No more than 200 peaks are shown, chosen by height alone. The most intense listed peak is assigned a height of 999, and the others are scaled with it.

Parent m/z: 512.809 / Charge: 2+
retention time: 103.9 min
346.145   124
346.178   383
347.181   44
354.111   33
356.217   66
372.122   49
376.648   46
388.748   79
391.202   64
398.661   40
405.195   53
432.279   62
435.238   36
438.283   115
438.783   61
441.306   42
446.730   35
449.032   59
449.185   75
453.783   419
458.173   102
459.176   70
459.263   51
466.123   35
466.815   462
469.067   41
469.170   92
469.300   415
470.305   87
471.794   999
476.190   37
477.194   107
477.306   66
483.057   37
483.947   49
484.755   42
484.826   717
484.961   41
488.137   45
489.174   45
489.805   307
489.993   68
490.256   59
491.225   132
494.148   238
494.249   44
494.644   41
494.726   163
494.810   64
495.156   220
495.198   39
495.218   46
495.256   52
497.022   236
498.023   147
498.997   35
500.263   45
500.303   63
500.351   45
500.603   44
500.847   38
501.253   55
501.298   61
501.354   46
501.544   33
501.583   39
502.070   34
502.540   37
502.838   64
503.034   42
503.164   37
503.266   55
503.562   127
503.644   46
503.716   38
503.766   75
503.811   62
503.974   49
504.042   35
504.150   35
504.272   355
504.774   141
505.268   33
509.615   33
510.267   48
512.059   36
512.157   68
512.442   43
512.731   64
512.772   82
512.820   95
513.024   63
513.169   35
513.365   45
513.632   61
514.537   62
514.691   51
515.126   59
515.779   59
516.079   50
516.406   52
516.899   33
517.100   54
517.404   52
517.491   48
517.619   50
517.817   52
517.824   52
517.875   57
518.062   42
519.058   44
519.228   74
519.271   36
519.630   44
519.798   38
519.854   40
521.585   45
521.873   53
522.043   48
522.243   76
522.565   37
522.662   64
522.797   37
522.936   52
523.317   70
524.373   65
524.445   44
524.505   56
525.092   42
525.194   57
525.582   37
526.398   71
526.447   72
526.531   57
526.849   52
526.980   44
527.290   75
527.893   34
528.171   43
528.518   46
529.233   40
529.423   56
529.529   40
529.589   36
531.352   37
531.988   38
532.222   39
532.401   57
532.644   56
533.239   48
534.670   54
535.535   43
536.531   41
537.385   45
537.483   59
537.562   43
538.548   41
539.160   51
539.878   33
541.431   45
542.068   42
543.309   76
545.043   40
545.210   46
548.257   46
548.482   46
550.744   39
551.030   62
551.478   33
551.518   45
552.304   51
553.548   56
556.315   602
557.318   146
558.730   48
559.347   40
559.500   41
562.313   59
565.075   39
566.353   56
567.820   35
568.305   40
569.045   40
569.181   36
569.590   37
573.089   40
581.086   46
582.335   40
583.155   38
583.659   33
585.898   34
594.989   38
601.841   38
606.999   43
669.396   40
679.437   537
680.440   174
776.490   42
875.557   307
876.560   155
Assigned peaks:
| m/z | ion |
|---|---|
| 346.178 | y(3) |
| 347.181 | y(3) 13C |
| 356.217 | b(3) |
| 441.306 | a(4) |
| 459.263 | y(4) |
| 469.300 | b(4) |
| 470.305 | b(4) 13C |
| 556.315 | y(5) |
| 557.318 | y(5) 13C |
| 566.353 | b(5) |
| 669.396 | y(6) |
| 679.437 | b(6) |
| 680.440 | b(6) 13C |
| 776.490 | b(7) |
| 875.557 | b(8) |
| 876.560 | b(8) 13C |
Leading candidate: IEILPLPVM - 99%
Cleavages seen: 6 of 8
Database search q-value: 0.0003
Organism: Homo sapiens
Measured neutral mass: 1023.603 Da
Order taken from the database: I1-I3

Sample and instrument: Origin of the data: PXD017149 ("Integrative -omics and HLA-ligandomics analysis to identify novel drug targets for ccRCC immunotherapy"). Organism: Homo sapiens. Conditions of this sample: material: tumor tissue; clinical group: clear cell renal cell carcinoma; extract: HLA class I peptides (W6/32 immunoprecipitation). The peptides were measured without protease digestion. The instrument was LTQ Orbitrap, and the fragmentation method was CID.